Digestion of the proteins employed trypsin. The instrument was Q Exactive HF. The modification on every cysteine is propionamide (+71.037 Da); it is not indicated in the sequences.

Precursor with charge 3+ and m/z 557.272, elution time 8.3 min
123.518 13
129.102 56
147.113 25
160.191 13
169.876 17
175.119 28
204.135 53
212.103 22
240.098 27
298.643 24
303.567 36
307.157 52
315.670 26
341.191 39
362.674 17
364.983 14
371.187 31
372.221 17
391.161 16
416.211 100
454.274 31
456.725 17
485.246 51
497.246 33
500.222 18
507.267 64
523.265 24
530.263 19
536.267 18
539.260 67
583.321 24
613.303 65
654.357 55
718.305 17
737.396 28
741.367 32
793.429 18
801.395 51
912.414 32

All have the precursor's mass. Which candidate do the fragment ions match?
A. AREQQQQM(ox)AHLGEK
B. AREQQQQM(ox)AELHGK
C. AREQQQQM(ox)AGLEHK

Answer B: AREQQQQM(ox)AELHGK.

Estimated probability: 0.99
Explained peaks: 147.11 is y1 +K, 204.14 is y2 +G, 341.19 is y3 +H, 454.27 is y4 +L, 583.32 is y5 +E, 654.36 is y6 +A, 801.40 is y7 +M(ox), 485.25 is b4, 613.30 is b5 +Q, 307.16 is b5^2, 741.37 is b6 +Q, 371.19 is b6^2, 129.10 is y1-H2O, 737.40 is y7-CH4SO, 298.64 is b5-NH3^2, 362.67 is b6-NH3^2, 500.22 is b8-NH3^2